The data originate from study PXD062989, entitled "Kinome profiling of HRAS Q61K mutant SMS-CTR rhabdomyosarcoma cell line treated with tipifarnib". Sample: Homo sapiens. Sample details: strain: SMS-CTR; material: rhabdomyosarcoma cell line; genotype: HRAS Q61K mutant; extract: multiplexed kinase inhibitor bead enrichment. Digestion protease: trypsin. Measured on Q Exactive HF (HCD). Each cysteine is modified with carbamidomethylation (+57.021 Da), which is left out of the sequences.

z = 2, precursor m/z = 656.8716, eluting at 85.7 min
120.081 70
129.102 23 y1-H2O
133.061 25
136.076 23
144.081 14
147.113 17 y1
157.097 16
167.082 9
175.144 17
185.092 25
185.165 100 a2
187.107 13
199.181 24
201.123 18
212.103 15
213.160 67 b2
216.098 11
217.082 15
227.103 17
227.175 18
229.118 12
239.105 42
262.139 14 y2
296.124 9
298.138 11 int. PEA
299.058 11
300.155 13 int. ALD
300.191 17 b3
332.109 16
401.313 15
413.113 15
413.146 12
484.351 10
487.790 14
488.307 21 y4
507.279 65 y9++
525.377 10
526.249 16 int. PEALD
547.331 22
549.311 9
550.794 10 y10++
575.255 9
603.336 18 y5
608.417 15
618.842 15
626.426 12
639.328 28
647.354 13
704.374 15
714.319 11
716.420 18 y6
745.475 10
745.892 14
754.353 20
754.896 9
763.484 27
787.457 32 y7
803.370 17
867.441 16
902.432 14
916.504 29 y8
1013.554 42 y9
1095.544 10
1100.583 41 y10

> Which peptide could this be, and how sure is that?
LVSPEALDLLDK
Reliability: 99%

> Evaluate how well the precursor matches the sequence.
The calculated m/z equals 656.8716; accordingly, the error equals 0.0 ppm.

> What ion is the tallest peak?
The peak at m/z 185.165 is the ion a2, which here means the first 2 residues (LV), charge 1+, minus CO.

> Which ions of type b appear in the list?
b2 and b3.